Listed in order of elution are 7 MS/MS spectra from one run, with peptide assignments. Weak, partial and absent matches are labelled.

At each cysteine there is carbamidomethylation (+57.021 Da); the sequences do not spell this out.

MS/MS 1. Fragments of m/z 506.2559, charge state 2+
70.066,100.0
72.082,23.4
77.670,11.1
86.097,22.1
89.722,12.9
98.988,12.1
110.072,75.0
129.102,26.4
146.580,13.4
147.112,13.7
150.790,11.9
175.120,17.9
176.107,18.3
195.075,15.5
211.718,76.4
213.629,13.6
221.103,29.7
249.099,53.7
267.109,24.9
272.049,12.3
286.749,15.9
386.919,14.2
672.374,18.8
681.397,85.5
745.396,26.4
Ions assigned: -
Top candidate: unknown

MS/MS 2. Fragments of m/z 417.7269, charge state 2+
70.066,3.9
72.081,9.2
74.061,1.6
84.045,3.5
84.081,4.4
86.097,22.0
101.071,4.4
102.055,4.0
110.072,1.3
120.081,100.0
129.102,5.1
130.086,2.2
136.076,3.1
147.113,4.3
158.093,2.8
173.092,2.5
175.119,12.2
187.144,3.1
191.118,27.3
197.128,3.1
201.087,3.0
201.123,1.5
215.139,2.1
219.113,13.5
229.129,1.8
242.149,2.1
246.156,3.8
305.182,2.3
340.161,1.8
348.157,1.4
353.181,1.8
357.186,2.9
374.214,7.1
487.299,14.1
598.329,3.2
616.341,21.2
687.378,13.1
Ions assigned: -
Top candidate: unknown

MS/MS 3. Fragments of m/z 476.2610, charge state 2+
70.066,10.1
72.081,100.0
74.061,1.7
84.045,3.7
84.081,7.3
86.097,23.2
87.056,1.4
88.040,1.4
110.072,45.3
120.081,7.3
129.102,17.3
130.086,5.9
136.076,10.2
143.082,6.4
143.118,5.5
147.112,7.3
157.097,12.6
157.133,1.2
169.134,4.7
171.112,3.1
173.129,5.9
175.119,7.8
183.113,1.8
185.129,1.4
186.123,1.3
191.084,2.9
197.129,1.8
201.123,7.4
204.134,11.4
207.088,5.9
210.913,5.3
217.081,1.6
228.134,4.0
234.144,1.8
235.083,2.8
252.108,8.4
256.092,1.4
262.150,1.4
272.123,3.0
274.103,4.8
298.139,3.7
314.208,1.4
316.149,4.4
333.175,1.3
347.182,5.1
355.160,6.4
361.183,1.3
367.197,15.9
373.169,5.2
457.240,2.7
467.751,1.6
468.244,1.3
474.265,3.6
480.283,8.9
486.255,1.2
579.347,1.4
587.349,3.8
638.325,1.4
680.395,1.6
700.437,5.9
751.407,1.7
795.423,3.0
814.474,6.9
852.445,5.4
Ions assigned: -
Top candidate: unknown

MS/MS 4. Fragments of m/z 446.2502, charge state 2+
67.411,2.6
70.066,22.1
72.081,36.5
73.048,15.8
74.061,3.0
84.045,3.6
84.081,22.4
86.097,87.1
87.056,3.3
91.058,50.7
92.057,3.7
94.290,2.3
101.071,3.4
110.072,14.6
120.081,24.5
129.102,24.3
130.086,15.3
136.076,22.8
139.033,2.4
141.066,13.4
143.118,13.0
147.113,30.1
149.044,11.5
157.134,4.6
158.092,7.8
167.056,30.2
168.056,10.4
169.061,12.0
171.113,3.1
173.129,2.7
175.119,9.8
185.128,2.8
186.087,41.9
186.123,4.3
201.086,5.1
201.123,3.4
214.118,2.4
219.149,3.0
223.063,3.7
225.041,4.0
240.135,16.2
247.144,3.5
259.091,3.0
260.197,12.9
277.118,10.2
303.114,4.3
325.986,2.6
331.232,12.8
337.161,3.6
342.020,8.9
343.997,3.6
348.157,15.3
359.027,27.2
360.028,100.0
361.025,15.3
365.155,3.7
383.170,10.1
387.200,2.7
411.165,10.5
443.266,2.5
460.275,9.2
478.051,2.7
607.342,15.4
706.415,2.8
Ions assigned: 86.097 immonium L/I, 186.087 b2+, 72.081 immonium V, 147.113 y1+, 120.081 immonium F, 129.102 y1-H2O+, 84.081 immonium K-NH3, 607.342 y5+, 130.086 y1-NH3+, 260.197 y2+, 331.232 y3+, 169.061 b2-NH3+, 460.275 y4+, 158.092 a2+, 84.045 immonium E-H2O, 87.056 immonium N, 706.415 y6+
Top candidate: ANVFEAIK (probable)
Residues the ladder does not order: A1-N2

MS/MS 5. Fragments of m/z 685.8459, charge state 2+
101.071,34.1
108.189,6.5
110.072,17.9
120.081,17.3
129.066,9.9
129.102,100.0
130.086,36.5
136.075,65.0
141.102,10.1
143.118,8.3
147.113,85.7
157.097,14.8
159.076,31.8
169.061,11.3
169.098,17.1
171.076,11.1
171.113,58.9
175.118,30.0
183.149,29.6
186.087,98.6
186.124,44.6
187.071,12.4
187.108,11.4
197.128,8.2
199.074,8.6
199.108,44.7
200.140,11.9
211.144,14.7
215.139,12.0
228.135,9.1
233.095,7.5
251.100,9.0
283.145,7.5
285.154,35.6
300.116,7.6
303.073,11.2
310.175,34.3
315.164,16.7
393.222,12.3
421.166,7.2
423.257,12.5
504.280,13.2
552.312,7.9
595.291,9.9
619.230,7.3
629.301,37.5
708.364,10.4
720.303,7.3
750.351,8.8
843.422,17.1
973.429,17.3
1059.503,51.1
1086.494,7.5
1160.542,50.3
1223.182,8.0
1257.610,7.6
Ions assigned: 129.102 y1-H2O+, 147.113 y1+, 136.075 immonium Y, 1059.503 y8+, 1160.542 y9+, 629.301 y10++, 130.086 y1-NH3+, 310.175 y2+, 101.071 immonium Q, 183.149 a2+, 843.422 y6+, 211.144 b2+, 423.257 y3+, 1257.610 y10+
Top candidate: IPTSEYQELYK (secure)
Residues the ladder does not order: S4-E5, Y6-E8

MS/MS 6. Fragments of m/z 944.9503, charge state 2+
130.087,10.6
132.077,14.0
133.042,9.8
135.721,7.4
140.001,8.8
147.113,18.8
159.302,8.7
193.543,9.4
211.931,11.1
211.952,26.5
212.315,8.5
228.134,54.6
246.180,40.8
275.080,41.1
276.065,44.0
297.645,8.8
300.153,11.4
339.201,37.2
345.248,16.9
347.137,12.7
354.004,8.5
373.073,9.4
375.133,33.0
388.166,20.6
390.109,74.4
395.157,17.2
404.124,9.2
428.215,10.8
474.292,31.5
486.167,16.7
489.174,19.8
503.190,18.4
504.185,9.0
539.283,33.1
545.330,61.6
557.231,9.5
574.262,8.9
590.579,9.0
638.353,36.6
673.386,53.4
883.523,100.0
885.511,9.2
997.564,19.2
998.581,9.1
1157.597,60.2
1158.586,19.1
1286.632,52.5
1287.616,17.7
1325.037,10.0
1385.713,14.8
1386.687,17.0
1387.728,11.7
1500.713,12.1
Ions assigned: -
Top candidate: unassigned

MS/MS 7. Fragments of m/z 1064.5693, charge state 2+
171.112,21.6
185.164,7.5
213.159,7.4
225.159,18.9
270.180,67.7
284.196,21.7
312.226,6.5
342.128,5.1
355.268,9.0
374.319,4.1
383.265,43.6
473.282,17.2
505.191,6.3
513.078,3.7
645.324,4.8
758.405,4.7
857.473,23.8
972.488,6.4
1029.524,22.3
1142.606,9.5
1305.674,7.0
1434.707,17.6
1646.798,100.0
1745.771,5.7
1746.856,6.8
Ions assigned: -
Top candidate: unknown

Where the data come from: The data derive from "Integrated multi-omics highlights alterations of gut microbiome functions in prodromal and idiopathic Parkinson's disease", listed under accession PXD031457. Experimental condition: organism: human gut metagenome; material: feces. Protein cleavage by trypsin. MS/MS acquired on Q Exactive HF.